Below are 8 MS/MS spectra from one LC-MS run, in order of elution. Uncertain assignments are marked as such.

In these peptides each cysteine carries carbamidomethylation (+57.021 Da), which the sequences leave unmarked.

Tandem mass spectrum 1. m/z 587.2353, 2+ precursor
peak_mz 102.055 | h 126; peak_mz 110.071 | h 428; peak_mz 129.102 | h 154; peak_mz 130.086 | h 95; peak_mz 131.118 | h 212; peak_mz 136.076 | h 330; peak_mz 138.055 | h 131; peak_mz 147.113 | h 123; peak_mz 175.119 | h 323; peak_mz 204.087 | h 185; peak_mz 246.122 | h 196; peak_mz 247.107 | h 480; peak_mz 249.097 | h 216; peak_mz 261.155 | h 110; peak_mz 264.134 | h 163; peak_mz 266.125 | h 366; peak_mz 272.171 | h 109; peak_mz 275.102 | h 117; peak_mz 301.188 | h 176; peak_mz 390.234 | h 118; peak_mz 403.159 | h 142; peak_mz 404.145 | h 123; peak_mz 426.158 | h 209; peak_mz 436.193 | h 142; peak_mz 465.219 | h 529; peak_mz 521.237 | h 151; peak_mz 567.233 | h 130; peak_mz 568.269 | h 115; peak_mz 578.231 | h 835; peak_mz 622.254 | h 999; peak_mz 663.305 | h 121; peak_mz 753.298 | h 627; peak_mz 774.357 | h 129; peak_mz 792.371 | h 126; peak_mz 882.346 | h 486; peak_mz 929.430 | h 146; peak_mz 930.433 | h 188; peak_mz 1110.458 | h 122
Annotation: 175.119: y1 +R, 436.193: y3 +CT, 622.254: y5 +GE, 753.298: y6 +M, 882.346: y7 +E, 275.102: b2-NH3, 403.159: b3-H2O, 404.145: b3-NH3, 264.134: a2, 578.231: parent-H2O^2, 102.055: imm(E), 136.076: imm(Y)
Interpretation: QYEMGECTR
Confidence: 0.90
Alternatives: none close
Calculated monoisotopic mass: 1172.4590 Da; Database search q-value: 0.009

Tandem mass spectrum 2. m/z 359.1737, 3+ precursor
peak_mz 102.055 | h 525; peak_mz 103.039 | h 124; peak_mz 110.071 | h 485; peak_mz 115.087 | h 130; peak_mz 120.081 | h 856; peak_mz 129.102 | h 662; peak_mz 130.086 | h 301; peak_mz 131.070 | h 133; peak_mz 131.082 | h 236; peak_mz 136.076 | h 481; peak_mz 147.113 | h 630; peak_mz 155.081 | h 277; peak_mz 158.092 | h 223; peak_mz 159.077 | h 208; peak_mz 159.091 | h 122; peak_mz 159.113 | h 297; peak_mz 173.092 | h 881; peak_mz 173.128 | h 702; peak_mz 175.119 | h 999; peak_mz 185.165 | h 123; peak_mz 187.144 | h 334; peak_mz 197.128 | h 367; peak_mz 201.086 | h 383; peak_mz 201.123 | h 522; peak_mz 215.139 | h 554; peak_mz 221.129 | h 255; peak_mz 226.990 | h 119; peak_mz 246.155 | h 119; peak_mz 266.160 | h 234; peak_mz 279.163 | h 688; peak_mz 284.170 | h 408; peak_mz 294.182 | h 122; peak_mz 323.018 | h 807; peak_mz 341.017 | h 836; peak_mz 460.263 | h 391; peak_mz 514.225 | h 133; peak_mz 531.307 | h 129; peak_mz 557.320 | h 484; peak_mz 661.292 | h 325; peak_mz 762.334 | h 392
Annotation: 147.113: y1 +K, 284.170: y2 +H, 514.225: y4 +DD, 661.292: y5 +F, 762.334: y6 +T, 201.086: b2 +AE, 129.102: y1-H2O, 130.086: y1-NH3, 266.160: y2-H2O, 173.092: a2, 102.055: imm(E), 110.071: imm(H), 120.081: imm(F)
Interpretation: AEITFDDHK
Confidence: 0.95
Alternatives: none close
Calculated monoisotopic mass: 1074.4982 Da; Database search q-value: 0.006; Protein match: Filamin-B (FLNB, O75369); Species: Homo sapiens

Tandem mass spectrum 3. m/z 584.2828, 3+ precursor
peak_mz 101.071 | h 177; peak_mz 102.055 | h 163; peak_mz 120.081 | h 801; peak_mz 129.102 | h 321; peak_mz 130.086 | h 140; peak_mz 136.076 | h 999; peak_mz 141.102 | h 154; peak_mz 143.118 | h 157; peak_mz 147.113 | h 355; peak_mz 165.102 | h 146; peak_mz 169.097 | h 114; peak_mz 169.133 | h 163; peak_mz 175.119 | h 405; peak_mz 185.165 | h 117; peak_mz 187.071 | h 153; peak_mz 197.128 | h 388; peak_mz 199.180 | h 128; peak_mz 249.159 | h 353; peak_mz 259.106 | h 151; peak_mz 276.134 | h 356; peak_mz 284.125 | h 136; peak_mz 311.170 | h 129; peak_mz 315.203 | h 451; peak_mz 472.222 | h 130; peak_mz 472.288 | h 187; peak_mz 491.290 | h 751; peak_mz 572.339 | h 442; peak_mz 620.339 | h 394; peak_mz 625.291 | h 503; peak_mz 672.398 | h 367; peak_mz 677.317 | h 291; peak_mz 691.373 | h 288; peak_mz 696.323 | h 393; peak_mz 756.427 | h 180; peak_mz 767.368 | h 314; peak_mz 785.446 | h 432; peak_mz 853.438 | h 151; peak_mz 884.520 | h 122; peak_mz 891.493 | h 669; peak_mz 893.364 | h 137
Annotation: nothing assigned
Interpretation: unassigned

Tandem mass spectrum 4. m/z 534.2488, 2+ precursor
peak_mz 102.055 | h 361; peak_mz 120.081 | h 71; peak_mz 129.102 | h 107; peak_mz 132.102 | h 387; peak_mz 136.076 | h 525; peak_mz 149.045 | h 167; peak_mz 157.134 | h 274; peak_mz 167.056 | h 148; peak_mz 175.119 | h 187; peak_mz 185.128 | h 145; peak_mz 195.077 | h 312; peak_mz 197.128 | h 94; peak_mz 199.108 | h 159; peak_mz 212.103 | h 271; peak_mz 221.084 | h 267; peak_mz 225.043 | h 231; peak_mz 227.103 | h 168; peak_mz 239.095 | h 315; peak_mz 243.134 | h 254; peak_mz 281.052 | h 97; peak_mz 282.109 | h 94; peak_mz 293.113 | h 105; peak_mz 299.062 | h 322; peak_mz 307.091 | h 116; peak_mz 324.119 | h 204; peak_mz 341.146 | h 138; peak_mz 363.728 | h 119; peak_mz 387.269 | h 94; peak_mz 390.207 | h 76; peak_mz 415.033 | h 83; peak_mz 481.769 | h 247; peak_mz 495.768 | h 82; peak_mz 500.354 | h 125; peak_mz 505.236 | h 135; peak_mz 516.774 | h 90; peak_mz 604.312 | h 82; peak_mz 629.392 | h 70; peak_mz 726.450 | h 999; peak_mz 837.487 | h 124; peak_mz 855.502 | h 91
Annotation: nothing assigned
Interpretation: unknown

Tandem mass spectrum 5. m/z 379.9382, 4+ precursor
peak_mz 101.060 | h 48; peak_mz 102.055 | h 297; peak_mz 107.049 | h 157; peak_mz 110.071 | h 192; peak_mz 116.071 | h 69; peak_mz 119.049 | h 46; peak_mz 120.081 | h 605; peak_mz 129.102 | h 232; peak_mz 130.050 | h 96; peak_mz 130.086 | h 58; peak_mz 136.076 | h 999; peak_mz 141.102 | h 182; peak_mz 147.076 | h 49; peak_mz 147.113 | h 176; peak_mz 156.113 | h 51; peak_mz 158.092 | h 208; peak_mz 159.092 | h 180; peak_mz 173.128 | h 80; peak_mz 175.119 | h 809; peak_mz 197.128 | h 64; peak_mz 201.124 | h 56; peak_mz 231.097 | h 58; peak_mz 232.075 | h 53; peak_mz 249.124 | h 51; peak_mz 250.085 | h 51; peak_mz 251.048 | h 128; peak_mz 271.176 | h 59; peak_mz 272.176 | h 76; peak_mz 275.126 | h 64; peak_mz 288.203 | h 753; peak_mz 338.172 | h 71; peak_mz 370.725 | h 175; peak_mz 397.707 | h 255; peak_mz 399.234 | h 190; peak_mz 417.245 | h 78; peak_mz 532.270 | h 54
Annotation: nothing assigned
Interpretation: unassigned

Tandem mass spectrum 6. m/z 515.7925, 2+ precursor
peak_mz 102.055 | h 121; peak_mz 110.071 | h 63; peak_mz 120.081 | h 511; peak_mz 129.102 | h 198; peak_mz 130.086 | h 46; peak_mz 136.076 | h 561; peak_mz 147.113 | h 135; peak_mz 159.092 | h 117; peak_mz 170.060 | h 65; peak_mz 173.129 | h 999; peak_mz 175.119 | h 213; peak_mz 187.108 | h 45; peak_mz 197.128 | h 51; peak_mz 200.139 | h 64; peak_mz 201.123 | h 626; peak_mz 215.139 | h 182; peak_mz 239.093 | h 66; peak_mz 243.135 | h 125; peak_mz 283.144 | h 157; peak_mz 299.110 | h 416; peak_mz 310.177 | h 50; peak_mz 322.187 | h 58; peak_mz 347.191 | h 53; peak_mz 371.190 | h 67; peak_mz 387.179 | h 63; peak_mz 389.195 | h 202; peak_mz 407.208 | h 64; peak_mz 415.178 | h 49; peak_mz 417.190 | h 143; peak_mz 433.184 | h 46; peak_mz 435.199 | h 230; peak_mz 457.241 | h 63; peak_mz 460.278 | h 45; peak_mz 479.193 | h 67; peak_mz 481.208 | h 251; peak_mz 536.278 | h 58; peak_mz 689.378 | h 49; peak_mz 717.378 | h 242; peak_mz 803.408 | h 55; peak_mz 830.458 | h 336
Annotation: 147.113: y1 +K, 347.191: y3 +AE, 460.278: y4 +L, 717.378: y6 +EQ, 830.458: y7 +L, 201.123: b2 +SI, 129.102: y1-H2O, 130.086: y1-NH3, 173.129: a2, 371.190: LEQ internal, 102.055: imm(E)
Interpretation: SILEQLAEK
Confidence: 0.85
Alternatives: none close
Calculated monoisotopic mass: 1029.5706 Da; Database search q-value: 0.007; Protein match: Multifunctional protein CAD (CAD, P27708); Species: Homo sapiens

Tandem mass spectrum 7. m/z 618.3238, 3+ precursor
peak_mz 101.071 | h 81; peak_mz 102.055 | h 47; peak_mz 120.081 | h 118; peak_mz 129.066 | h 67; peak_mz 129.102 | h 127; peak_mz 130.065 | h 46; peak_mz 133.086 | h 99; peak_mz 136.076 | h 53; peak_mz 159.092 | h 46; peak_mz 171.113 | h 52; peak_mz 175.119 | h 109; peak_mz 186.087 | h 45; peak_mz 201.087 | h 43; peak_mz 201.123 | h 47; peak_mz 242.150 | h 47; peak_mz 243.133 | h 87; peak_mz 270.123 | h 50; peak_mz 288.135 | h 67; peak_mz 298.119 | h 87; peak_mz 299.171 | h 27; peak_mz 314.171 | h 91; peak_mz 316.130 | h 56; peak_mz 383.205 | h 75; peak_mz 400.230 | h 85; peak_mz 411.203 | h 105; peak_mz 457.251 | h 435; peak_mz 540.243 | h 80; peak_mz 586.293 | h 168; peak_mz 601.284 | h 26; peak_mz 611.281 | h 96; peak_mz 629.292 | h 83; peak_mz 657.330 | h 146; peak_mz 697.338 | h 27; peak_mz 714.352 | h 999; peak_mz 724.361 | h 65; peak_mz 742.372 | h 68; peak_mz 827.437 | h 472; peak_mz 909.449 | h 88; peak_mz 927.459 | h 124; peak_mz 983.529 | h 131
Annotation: 175.119: y1 +R, 927.459: y7, 827.437: b7, 909.449: y7-H2O, 120.081: imm(F), 136.076: imm(Y)
Interpretation: KTFISYSVTFKDNFR
Confidence: 0.45
Alternatives: none close

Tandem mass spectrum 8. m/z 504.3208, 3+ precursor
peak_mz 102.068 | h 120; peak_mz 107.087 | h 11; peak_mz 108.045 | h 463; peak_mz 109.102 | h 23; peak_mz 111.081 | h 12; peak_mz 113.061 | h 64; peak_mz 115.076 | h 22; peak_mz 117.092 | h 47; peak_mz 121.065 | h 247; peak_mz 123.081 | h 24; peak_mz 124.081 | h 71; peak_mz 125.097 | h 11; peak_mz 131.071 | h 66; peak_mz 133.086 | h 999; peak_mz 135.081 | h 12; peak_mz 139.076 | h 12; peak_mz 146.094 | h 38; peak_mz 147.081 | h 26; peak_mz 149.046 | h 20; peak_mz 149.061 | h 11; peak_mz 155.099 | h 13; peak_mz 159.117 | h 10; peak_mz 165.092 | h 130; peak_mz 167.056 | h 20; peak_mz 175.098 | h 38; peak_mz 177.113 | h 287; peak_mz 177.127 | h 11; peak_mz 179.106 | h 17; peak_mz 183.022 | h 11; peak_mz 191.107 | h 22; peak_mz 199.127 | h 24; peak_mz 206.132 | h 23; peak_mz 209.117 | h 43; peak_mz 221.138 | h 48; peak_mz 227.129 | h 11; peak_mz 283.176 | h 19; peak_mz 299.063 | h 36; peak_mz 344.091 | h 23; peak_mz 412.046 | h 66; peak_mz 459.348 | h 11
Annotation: nothing assigned
Interpretation: no reliable match

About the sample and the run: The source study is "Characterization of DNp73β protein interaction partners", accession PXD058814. Source organism: Homo sapiens. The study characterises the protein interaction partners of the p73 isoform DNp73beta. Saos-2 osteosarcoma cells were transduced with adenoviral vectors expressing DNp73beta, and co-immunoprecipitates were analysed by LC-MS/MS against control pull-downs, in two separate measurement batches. Experimental condition: strain: Saos-2; material: cells; genotype: adenoviral overexpression of DNp73beta; extract: co-immunoprecipitate. The protease used was trypsin. Run on Q Exactive HF, fragmented with HCD.